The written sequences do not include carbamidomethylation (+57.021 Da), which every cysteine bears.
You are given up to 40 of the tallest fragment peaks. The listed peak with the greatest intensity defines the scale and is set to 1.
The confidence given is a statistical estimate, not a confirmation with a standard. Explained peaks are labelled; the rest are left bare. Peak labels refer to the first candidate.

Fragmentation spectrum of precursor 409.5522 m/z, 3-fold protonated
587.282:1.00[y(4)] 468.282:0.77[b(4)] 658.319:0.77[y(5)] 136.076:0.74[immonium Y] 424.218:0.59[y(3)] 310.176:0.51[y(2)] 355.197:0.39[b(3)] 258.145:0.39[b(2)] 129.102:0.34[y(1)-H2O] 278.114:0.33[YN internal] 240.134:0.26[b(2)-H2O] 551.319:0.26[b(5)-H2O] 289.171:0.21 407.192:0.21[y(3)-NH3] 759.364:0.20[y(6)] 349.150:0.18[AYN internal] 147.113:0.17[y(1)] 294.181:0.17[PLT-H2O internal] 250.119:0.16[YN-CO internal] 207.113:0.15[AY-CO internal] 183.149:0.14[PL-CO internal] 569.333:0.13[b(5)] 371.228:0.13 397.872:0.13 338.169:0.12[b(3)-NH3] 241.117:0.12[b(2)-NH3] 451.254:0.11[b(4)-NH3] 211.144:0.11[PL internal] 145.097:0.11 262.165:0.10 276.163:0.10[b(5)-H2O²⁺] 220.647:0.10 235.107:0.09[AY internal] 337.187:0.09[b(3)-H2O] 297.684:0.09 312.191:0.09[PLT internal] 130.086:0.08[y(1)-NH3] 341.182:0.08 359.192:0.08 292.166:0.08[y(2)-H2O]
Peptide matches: {"KEPLTAYNYK": 0.99}
Precursor error: +0.4 ppm
Matched intensity: 90%
Cleavages seen: 8 of 9
Organism: Homo sapiens
Precursor neutral mass: 1225.635 Da

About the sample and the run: The biological source of the sample is Homo sapiens. Fragmentation: HCD.